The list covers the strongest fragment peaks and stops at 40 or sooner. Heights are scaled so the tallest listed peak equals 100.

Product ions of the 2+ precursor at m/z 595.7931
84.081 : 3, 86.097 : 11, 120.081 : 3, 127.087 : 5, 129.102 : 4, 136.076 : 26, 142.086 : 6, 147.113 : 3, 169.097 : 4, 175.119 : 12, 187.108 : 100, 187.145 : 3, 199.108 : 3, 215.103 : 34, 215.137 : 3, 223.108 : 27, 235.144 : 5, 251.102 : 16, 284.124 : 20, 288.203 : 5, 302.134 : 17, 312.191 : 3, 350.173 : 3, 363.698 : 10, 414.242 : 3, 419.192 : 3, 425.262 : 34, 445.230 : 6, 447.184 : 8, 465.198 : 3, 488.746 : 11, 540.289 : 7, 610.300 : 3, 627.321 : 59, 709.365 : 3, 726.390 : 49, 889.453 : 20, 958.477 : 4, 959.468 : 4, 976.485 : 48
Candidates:
1) DVSYVSDHLR, almost certain
Modifications: none; Elemental formula: C51H79N15O18; Calculated mass: 1189.5728 Da; Mass error: -0.9 ppm; Cleavages seen: 8 of 9; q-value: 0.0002; Protein match: Carboxy-processing protease (PBR_0012, D8DXI2); Protein's organism: Segatella baroniae; Precursor neutral mass: 1189.572 Da; Residues whose order the peaks leave open: D1-V2
Peak annotations: a2 at 187.108 | y5 at 627.321 | y6 at 726.390 | y8 at 976.485 | b2 at 215.103 | y3 at 425.262 | internal-SY-CO at 223.108 | Imm-Y at 136.076 | y7 at 889.453 | b3-H2O at 284.124 | b3 at 302.134 | internal-SY at 251.102 | y1 at 175.119 | y8 2+ at 488.746 | Imm-L/I at 86.097 | y6 2+ at 363.698 | b4-H2O at 447.184 | y4 at 540.289 | y7 2+ at 445.230 | y2 at 288.203 | y8-H2O at 958.477 | b4 at 465.198 | internal-VSY at 350.173 | y6-NH3 at 709.365 | y5-NH3 at 610.300

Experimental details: This sample is of Segatella baroniae B14 origin. Sample details: strain: B14; material: cells; medium: M2-B. The sample was digested using trypsin. Run on Q Exactive HF, fragmented with HCD.